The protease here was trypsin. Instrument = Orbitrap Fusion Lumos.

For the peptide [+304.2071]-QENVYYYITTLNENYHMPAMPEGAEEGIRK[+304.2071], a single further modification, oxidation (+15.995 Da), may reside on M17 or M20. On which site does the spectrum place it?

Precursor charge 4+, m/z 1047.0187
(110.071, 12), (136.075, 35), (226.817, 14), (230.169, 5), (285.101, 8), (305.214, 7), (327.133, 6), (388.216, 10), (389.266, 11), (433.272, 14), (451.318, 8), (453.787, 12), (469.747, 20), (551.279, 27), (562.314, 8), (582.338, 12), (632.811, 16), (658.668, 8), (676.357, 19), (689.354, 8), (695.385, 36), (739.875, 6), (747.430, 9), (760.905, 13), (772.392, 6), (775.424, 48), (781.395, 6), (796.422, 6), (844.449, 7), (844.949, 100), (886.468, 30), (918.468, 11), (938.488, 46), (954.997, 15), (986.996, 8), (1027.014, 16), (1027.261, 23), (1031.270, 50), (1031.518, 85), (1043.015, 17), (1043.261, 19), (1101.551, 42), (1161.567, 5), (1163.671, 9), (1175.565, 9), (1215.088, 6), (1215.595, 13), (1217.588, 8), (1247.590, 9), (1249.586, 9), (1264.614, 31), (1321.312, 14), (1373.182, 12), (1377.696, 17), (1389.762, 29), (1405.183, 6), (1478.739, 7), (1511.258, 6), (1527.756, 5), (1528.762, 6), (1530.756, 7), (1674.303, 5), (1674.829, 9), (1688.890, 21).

Modification site M17, peptide [+304.2071]-QENVYYYITTLNENYHM[+15.9949]PAMPEGAEEGIRK[+304.2071]. y11²⁺ at 760.905, y13²⁺ at 844.949 and y13 at 1688.890 can be matched with the modification on M17, but not with it on M20.

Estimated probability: 0.99
Ions assigned:
- y13²⁺, 844.95
- b4, 775.42
- b5, 938.49
- b6, 1101.55
- y10²⁺, 695.39
- immonium Y, 136.08
- b7, 1264.61
- y14-CH4SO²⁺, 886.47
- y10, 1389.76
- y13, 1688.89
- b3, 676.36
- b8, 1377.70
- y15-CH4SO²⁺, 955.00
- b1, 433.27
- y11²⁺, 760.91
- y5²⁺, 453.79
- y8²⁺, 582.34
- immonium H, 110.07
- y14²⁺, 918.47
- y4²⁺, 389.27
- b16²⁺, 1175.57
- b7-NH3, 1247.59
- y8, 1163.67
- a4, 747.43
- b2, 562.31
- internal HM[+15.9949], 285.10
- y15²⁺, 987.00
- y1, 451.32
- whole tag, 305.21
- b9, 1478.74
- y12²⁺, 796.42
- internal YY, 327.13